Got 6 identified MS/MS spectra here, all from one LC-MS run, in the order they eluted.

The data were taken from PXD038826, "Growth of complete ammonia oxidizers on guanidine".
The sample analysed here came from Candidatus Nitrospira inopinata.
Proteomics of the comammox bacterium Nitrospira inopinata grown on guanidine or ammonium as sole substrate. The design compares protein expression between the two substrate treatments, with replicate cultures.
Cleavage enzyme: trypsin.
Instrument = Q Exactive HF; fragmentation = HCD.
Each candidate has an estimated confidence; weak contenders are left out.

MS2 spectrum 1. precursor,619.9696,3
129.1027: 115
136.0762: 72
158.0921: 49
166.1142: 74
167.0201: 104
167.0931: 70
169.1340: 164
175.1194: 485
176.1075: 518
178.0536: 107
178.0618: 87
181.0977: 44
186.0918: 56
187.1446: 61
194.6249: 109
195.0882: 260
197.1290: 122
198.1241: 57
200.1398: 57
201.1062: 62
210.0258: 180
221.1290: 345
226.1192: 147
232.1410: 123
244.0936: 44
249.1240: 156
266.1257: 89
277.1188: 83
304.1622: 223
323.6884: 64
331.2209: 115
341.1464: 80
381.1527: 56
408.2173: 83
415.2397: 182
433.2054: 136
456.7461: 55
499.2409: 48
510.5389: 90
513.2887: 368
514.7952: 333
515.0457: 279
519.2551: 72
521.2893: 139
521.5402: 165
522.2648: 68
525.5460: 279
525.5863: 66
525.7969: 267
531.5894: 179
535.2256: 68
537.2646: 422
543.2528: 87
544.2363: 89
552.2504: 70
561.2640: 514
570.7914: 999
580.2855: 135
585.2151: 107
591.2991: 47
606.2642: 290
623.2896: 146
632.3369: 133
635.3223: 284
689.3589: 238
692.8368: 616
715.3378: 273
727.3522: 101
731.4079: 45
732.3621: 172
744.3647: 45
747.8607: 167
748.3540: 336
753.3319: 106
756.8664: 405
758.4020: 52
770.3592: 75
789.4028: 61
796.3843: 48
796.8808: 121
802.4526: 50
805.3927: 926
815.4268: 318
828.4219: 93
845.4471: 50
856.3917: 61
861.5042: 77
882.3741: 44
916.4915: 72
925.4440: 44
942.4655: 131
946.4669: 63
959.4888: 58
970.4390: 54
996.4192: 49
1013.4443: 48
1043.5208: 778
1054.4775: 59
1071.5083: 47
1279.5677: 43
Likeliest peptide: FTPQDEDIHMAIERR
Posterior probability: 99%
Formula: C79H124N24O26S
Share of listed intensity explained: 32%
Protein's organism: Candidatus Nitrospira
Order taken from the database: F1-T2, E6-D7, H9-E13
Explained peaks: 158.0921 (y1-NH3+) | 166.1142 (y2++) | 175.1194 (y1+) | 221.1290 (a2+) | 249.1240 (b2+) | 331.2209 (y2+) | 341.1464 (internal-PQD) | 456.7461 (y7++) | 513.2887 (y8++) | 537.2646 (y13+++) | 585.2151 (internal-PQDED) | 635.3223 (y10++) | 692.8368 (y11++) | 747.8607 (y12-H2O++) | 748.3540 (y12-NH3++) | 756.8664 (y12++) | 758.4020 (y6-NH3+) | 796.3843 (y13-H2O++) | 796.8808 (y13-NH3++) | 805.3927 (y13++)

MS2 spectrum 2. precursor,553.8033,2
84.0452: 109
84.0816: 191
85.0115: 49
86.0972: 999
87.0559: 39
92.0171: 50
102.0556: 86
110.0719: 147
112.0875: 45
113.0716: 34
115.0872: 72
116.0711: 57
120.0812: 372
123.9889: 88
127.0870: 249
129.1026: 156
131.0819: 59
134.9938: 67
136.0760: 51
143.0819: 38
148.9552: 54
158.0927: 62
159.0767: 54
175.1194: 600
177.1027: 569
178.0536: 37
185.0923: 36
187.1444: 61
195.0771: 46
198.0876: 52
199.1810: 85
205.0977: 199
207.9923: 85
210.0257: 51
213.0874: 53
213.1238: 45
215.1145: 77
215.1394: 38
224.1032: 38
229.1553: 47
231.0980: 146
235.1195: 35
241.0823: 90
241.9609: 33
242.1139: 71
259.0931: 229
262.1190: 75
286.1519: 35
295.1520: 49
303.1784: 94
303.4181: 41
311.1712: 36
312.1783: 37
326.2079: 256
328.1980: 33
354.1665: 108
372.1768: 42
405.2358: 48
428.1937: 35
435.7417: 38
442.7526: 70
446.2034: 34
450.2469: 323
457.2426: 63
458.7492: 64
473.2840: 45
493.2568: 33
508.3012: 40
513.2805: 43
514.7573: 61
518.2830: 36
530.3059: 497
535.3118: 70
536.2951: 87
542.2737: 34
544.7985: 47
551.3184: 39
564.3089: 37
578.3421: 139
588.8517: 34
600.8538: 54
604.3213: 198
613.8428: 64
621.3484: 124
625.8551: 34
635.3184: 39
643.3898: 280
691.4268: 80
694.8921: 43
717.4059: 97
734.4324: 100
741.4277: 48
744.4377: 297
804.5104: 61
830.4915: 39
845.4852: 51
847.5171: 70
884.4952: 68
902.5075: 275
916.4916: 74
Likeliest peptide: GFGTTIGNALR
Posterior probability: 99%
Formula: C48H79N15O15
Share of listed intensity explained: 46%
Protein's organism: Candidatus Nitrospira
Order taken from the database: G1-F2, N8-L10
Explained peaks: 86.0972 (immonium L/I) | 87.0559 (immonium N) | 112.0875 (immonium R-NH3) | 120.0812 (immonium F) | 131.0819 (internal-GT-CO) | 158.0927 (y1-NH3+) | 159.0767 (internal-GT) | 175.1194 (y1+) | 177.1027 (a2+) | 187.1444 (internal-TI-CO) | 205.0977 (b2+) | 215.1394 (internal-TI) | 262.1190 (b3+) | 442.7526 (y9-H2O++) | 446.2034 (b5-H2O+) | 473.2840 (y4+) | 513.2805 (y5-NH3+) | 530.3059 (y5+) | 544.7985 (precursor-H2O++) | 643.3898 (y6+) | 744.4377 (y7+) | 845.4852 (y8+) | 884.4952 (y9-H2O+) | 902.5075 (y9+)

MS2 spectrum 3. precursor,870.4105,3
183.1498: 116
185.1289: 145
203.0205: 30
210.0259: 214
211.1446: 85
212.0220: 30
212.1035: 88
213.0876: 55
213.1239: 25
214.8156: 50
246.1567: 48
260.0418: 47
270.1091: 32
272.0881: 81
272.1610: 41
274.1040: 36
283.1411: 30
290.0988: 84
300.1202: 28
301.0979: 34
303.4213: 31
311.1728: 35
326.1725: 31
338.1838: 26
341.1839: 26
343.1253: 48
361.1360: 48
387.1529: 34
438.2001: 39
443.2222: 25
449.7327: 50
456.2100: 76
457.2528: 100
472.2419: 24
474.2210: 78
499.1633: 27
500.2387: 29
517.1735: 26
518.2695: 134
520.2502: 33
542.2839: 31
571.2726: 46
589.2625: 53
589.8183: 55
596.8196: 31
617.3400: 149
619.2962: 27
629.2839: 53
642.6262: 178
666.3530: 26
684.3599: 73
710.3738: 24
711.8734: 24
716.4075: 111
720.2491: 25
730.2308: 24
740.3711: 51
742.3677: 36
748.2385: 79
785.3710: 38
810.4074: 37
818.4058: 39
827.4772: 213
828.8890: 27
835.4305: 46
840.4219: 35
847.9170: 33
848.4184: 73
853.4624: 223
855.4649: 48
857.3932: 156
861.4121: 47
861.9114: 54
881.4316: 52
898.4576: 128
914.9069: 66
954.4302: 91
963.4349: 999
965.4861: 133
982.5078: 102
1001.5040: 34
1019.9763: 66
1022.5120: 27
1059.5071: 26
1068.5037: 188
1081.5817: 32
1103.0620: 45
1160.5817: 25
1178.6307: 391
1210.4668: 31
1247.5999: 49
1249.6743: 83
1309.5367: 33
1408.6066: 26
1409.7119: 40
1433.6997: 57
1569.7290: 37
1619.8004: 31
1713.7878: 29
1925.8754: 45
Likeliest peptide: LASSDPLPDGSC(cam)C(cam)APVEHVVSNAAR
Posterior probability: 99%
Formula: C107H173N33O39S2
Share of listed intensity explained: 61%
Protein's organism: Candidatus Nitrospira
Order taken from the database: L1-A2, S4-D5, S21-A23, A24-R25
Explained peaks: 183.1498 (internal-PL-CO) | 185.1289 (b2+) | 211.1446 (internal-PL) | 213.0876 (internal-DP) | 246.1567 (y2+) | 270.1091 (internal-PDG) | 272.0881 (internal-SSD-H2O) | 272.1610 (b3+) | 290.0988 (internal-SSD) | 300.1202 (internal-SDP) | 326.1725 (internal-DPL) | 341.1839 (b4-H2O+) | 361.1360 (internal-ASSD) | 387.1529 (internal-SSDP) | 456.2100 (b5-H2O+) | 474.2210 (b5+) | 517.1735 (internal-PDGSC(cam)) | 518.2695 (y5+) | 571.2726 (b6+) | 589.8183 (y11++) | 617.3400 (y6+) | 666.3530 (b7-H2O+) | 684.3599 (b7+) | 716.4075 (y7+) | 785.3710 (y14++) | 828.8890 (y15++) | 853.4624 (y8+) | 857.3932 (y16++) | 914.9069 (y17++) | 954.4302 (y18-H2O++) | 963.4349 (y18++) | 965.4861 (y9-NH3+) | 982.5078 (y9+) | 1019.9763 (y19++) | 1059.5071 (y20-H2O++) | 1068.5037 (y20++) | 1081.5817 (y10+) | 1178.6307 (y11+) | 1249.6743 (y12+) | 1409.7119 (y13+) | 1569.7290 (y14+) | 1713.7878 (y16+) | 1925.8754 (y18+)

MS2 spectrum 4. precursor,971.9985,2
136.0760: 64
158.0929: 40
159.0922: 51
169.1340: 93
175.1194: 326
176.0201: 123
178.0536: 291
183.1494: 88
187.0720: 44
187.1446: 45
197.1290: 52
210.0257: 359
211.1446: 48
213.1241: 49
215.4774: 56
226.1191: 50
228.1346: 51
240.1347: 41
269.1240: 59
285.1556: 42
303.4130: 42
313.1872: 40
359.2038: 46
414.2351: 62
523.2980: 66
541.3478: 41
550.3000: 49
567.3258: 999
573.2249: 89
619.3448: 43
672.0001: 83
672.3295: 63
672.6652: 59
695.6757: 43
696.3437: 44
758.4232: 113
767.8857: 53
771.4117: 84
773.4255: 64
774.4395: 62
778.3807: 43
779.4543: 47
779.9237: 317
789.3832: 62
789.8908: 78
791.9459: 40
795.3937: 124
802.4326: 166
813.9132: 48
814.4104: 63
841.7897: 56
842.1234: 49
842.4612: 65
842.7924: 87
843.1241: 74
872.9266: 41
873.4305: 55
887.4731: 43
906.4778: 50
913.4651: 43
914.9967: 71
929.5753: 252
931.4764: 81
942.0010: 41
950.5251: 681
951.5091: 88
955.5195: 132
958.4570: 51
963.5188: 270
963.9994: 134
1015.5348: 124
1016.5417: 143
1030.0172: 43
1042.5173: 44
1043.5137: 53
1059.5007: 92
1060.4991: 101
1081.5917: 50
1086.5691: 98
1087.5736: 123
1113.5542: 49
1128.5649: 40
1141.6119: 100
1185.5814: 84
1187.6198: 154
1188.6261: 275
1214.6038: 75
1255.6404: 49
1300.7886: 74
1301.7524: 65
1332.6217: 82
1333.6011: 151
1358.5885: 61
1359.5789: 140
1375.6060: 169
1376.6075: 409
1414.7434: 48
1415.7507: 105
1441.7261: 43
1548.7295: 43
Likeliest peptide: VVPVSEFGGLYPHAMPSR
Posterior probability: 90%
Formula: C89H135N23O24S
Share of listed intensity explained: 9%
Protein's organism: Candidatus Nitrospira
Order taken from the database: P3-V4, S5-F7, G9-L10, P12-M15, P16-S17
Explained peaks: 136.0760 (immonium Y) | 158.0929 (y1-NH3+) | 175.1194 (y1+) | 359.2038 (y3+) | 795.3937 (y7+) | 872.9266 (y16++) | 873.4305 (y16++ M+1) | 913.4651 (y17-H2O++) | 958.4570 (y8+) | 1128.5649 (y10+) | 1185.5814 (y11+) | 1548.7295 (y14+)

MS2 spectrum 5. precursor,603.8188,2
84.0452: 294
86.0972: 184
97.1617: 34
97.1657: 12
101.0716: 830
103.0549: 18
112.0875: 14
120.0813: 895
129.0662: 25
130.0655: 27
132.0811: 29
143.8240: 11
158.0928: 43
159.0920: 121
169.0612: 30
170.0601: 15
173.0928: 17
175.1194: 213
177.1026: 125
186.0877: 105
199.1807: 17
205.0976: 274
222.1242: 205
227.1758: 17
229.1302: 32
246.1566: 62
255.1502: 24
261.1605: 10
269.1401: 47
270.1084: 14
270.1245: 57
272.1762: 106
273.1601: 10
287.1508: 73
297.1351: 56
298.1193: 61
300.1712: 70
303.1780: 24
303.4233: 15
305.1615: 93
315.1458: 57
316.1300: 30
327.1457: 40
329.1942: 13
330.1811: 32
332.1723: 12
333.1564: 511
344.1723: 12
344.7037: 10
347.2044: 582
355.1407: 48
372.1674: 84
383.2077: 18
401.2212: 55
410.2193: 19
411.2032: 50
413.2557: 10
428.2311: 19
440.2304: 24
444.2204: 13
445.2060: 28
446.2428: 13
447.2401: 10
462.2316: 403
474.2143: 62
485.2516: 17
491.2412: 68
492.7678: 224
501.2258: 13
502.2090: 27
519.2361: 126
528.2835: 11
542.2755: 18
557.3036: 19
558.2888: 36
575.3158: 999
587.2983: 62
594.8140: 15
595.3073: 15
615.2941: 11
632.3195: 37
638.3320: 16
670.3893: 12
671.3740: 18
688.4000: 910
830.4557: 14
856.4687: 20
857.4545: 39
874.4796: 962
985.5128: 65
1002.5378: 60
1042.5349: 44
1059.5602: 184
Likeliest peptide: FGQWILDTAR
Posterior probability: 99%
Formula: C56H83N15O15
Share of listed intensity explained: 88%
Protein's organism: Candidatus Nitrospira
Order taken from the database: none
Explained peaks: 84.0452 (immonium Q-NH3) | 86.0972 (immonium L/I) | 101.0716 (immonium Q) | 112.0875 (immonium R-NH3) | 120.0813 (immonium F) | 158.0928 (y1-NH3+) | 159.0920 (immonium W) | 173.0928 (internal-TA) | 175.1194 (y1+) | 177.1026 (a2+) | 186.0877 (internal-GQ) | 199.1807 (internal-IL-CO) | 205.0976 (b2+) | 227.1758 (internal-IL) | 229.1302 (y2-NH3+) | 246.1566 (y2+) | 272.1762 (internal-WI-CO) | 300.1712 (internal-WI) | 305.1615 (a3+) | 315.1458 (b3-H2O+) | 316.1300 (b3-NH3+) | 329.1942 (y3-H2O+) | 330.1811 (y3-NH3+) | 333.1564 (b3+) | 344.7037 (y6++) | 347.2044 (y3+) | 372.1674 (internal-GQW) | 413.2557 (internal-WIL) | 428.2311 (internal-QWI) | 444.2204 (y4-H2O+) | 445.2060 (y4-NH3+) | 462.2316 (y4+) | 485.2516 (internal-GQWI) | 491.2412 (a4+) | 492.7678 (y8-H2O++) | 501.2258 (b4-H2O+) | 502.2090 (b4-NH3+) | 519.2361 (b4+) | 528.2835 (internal-WILD) | 557.3036 (y5-H2O+) | 558.2888 (y5-NH3+) | 575.3158 (y5+) | 594.8140 (precursor-H2O++) | 595.3073 (precursor-NH3++) | 615.2941 (b5-NH3+) | 632.3195 (b5+) | 670.3893 (y6-H2O+) | 671.3740 (y6-NH3+) | 688.4000 (y6+) | 856.4687 (y7-H2O+) | 857.4545 (y7-NH3+) | 874.4796 (y7+) | 985.5128 (y8-NH3+) | 1002.5378 (y8+) | 1042.5349 (y9-NH3+) | 1059.5602 (y9+)

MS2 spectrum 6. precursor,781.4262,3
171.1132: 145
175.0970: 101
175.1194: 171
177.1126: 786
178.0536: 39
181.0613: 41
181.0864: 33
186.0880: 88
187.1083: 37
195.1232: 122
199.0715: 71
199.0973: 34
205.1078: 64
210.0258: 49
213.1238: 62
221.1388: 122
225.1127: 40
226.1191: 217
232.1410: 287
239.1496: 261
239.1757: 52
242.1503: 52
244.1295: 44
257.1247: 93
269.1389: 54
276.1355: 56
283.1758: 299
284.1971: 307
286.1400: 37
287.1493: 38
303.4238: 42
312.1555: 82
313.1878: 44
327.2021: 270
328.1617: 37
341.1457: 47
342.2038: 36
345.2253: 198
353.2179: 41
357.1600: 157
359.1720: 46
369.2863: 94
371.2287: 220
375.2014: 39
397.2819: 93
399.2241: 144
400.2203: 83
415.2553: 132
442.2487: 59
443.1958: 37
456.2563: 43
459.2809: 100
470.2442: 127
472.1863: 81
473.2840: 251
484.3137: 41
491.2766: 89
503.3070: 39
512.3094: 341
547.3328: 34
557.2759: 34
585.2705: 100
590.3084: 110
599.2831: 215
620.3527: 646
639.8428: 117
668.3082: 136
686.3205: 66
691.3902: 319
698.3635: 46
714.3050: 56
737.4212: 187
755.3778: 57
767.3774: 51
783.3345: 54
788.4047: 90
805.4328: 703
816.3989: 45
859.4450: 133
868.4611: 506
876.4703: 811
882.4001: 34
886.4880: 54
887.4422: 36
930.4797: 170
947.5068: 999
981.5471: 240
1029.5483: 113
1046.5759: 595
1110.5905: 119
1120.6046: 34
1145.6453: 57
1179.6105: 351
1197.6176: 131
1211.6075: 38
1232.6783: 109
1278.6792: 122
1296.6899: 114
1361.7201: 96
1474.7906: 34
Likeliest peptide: LGLLDPQMIESVVAANAFQIGR
Posterior probability: 99%
Formula: C104H172N28O31S
Share of listed intensity explained: 68%
Protein's organism: Candidatus Nitrospira
Order taken from the database: L1-G2, P6-Q7
Explained peaks: 171.1132 (b2+) | 175.1194 (y1+) | 186.0880 (internal-AN) | 187.1083 (internal-SV) | 226.1191 (internal-PQ) | 232.1410 (y2+) | 242.1503 (internal-QI) | 257.1247 (internal-AAN) | 276.1355 (internal-FQ) | 284.1971 (b3+) | 328.1617 (internal-AANA) | 341.1457 (internal-DPQ) | 342.2038 (internal-LLD) | 345.2253 (y3+) | 357.1600 (internal-PQM) | 369.2863 (a4+) | 397.2819 (b4+) | 399.2241 (internal-GLLD) | 456.2563 (y4-NH3+) | 470.2442 (internal-PQMI) | 472.1863 (internal-DPQM) | 473.2840 (y4+) | 484.3137 (a5+) | 512.3094 (b5+) | 599.2831 (internal-PQMIE) | 620.3527 (y5+) | 686.3205 (internal-PQMIES) | 691.3902 (y6+) | 737.4212 (b7+) | 788.4047 (y7-NH3+) | 805.4328 (y7+) | 859.4450 (y8-NH3+) | 868.4611 (b8+) | 876.4703 (y8+) | 930.4797 (y9-NH3+) | 947.5068 (y9+) | 981.5471 (b9+) | 1029.5483 (y10-NH3+) | 1046.5759 (y10+) | 1110.5905 (b10+) | 1145.6453 (y11+) | 1179.6105 (b11-H2O+) | 1197.6176 (b11+) | 1232.6783 (y12+) | 1278.6792 (b12-H2O+) | 1296.6899 (b12+) | 1361.7201 (y13+)